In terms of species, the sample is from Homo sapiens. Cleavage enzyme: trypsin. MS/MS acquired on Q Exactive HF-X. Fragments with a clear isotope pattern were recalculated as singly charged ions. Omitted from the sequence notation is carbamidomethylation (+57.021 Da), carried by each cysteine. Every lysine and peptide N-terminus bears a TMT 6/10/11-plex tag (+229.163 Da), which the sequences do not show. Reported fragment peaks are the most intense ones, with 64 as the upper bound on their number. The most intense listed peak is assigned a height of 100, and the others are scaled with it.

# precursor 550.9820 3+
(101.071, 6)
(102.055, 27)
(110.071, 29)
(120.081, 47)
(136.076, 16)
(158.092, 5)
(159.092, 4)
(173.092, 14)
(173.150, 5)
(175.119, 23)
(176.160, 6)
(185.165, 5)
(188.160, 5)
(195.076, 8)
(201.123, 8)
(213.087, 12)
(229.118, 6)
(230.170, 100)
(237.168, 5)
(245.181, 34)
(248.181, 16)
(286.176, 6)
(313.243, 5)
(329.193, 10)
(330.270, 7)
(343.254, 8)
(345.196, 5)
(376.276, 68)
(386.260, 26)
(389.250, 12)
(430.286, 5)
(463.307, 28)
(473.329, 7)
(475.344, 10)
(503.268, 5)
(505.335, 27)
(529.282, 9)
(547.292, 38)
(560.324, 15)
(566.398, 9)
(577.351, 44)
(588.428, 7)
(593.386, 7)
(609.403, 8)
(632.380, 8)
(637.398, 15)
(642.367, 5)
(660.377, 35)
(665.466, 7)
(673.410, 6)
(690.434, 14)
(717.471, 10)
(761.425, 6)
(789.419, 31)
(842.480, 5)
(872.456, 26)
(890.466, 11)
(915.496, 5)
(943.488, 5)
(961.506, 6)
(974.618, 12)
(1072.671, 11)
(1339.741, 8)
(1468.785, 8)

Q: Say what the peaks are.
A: y1 +K at 376.276, y2 +S at 463.307, y3 +N at 577.351, y4 +L at 690.434, b1 +D at 345.196, b3 +TT at 547.292, b4 +L at 660.377, b5 +E at 789.419, b6 +T at 890.466, b7 +A at 961.506, y3-NH3 at 560.324, y4-NH3 at 673.410, b3-H2O at 529.282, b4-H2O at 642.367, b6-H2O at 872.456, b7-H2O at 943.488, a4 at 632.380, a5 at 761.425, internal-TAL at 286.176, E immonium at 102.055, cleaved tag at 230.170

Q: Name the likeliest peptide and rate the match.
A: DTTLETALNSK
Estimated confidence: very high

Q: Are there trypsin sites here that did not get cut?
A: Count: 0.

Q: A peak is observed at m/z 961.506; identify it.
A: The ion observed at m/z 961.506 is b7. It represents the first 7 residues (DTTLETA), charge 1+.